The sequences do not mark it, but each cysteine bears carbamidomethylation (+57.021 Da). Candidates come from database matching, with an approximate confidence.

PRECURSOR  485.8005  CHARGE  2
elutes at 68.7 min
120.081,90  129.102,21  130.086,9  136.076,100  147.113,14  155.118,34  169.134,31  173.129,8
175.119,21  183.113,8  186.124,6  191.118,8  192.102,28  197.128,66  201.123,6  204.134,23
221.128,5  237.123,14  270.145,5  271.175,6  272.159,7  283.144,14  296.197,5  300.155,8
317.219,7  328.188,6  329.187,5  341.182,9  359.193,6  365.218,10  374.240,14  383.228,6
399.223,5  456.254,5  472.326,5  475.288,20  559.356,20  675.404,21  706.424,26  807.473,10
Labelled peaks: y1+ +K = 147.113, y2+ +G = 204.134, y3+ +L = 317.219, y4+ +G = 374.240, y5+ +T = 475.288, y7+ +SI = 675.404, b2+ +(+26.02)-LG = 197.128, b3+ +V = 296.197, b4+ +S = 383.228, y1-H2O+ = 129.102, y1-NH3+ = 130.086, y2-H2O+ = 186.124, b4-H2O+ = 365.218, a2+ = 169.134, int. ITG = 272.159, int. SITG = 359.193
Sequences that fit:
  (+26.02)-LGVSITGLGK [highly likely, 90%]
Modifications: an acetaldehyde adduct on the N-terminus | Calculated mass: 969.5859 Da | Precursor error: +0.6 ppm | Matched intensity: 37% | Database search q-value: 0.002 | Organism: Treponema denticola | Precursor neutral mass: 969.586 Da | Order taken from the database: L1-G2

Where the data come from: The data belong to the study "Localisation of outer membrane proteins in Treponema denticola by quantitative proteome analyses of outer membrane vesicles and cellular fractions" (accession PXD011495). The biological material was derived from Treponema denticola ATCC 35405. Recorded for this sample: strain: ATCC 35405. The protease here was trypsin. Mass spectrometer: Q Exactive.